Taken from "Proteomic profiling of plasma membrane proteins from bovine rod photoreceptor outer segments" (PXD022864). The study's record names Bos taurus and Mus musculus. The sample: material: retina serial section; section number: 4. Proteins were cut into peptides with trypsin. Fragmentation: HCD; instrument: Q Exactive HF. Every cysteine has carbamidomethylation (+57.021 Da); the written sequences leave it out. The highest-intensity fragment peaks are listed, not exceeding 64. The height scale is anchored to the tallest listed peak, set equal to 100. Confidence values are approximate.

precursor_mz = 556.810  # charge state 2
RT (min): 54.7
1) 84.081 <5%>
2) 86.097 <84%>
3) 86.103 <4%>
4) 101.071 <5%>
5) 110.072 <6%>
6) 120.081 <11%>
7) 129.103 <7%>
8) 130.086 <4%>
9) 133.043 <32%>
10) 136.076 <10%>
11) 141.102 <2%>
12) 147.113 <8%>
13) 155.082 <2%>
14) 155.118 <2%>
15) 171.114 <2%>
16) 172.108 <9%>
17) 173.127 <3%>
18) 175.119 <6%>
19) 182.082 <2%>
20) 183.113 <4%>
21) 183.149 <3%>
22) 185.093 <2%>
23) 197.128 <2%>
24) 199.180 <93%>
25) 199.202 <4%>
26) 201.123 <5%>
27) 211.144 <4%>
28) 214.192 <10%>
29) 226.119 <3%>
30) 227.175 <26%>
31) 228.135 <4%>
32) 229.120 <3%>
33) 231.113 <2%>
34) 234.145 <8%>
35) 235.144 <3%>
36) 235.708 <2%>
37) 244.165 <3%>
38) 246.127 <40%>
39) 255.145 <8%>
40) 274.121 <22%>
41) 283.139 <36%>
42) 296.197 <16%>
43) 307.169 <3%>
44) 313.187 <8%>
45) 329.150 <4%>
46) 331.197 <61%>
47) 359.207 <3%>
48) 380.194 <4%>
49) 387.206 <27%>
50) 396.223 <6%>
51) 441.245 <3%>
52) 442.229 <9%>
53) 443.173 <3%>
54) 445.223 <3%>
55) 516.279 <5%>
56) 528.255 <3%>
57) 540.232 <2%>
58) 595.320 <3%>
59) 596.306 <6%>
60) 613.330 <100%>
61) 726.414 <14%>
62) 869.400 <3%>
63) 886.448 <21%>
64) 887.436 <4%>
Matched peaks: 147.11 y1 +K | 234.15 y2 +S | 331.20 y3 +P | 516.28 y5 +GQ | 613.33 y6 +P | 307.17 y6++ | 726.41 y7 +L | 886.45 y8 +C | 227.18 b2 +LI | 387.21 b3 +C | 129.10 y1-H2O | 130.09 y1-NH3 | 313.19 y3-H2O | 441.25 y4-H2O | 442.23 y4-NH3 | 595.32 y6-H2O | 596.31 y6-NH3 | 199.18 a2 | 155.08 int PG | 183.15 int LP-CO | 185.09 int PS | 211.14 int LP | 226.12 int QP | 246.13 int IC-CO | 274.12 int IC | 283.14 int PGQ | 380.19 int PGQP | 396.22 int LPGQ | 84.08 immonium K-NH3 | 86.10 immonium L/I | 101.07 immonium Q | 133.04 immonium C(cam)
Rank 1: LICLPGQPSK
Confidence: very strong
Not ruled out: nothing close
Modified residues: only the fixed ones | Molecular formula: C49H85N13O14S | Cleavages seen: 7 of 9 | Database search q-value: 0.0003